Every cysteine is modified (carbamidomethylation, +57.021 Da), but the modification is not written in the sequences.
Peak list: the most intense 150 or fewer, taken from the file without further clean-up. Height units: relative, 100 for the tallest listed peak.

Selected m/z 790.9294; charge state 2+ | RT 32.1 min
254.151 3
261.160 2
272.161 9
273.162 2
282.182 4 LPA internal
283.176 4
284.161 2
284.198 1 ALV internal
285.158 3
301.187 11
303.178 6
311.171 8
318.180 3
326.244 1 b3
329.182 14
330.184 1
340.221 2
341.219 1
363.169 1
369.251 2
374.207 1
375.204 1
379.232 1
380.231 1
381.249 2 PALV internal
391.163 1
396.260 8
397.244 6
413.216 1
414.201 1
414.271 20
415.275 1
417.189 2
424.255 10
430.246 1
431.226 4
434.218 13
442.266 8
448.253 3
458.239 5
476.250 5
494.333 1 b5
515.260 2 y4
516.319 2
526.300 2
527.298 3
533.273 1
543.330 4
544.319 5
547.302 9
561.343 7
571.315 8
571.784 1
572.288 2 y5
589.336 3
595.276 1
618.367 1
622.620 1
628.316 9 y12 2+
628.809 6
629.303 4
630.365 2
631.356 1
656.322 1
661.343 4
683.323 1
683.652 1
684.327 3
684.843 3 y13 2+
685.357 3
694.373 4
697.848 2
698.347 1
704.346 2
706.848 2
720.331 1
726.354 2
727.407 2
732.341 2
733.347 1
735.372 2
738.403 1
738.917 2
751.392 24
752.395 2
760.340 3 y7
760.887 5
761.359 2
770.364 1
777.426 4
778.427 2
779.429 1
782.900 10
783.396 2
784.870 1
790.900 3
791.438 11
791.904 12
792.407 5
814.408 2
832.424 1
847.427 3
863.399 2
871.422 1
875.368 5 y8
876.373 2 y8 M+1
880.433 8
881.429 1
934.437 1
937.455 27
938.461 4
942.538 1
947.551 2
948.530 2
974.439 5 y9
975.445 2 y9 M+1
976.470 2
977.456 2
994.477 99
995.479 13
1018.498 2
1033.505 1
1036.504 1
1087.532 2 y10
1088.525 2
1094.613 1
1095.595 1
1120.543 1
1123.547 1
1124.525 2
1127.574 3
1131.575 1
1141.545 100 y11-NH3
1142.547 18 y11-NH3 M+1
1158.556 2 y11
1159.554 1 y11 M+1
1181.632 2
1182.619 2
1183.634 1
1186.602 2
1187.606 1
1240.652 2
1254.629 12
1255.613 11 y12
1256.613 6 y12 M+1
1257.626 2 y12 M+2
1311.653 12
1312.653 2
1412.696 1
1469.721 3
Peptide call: VLLPALVDMGGPENR, 0.99
Precursor mass error: +3.2 ppm; Intensity explained: 24%; Neutral mass: 1579.844 Da
Probable co-eluting peptide: LGTGLFGGEGFIMQR/2 at m/z 791.91, with b3 272.161, y2 303.178, b4 329.182, y3 434.218, b5 442.266, y4 547.302, b6 589.336, y5 694.373, y6 751.392, b9 832.424, y7 880.433, y8 937.455, y9 994.477, y11 1254.629, y12 1311.653, y13 1412.696, y14 1469.721

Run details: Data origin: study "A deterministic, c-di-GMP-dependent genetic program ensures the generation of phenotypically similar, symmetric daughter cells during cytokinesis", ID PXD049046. Biological source: Myxococcus xanthus. The sample: material: cells; treatment: biotin 100 µM and cephalexin 35 µg/ml; time: 4 h; medium: 1% CTT liquid medium; extract: streptavidin enrichment of biotinylated proteins, on-bead tryptic digest. The proteins were cleaved with trypsin. Acquisition details: instrument Orbitrap Exploris 480, fragmentation HCD.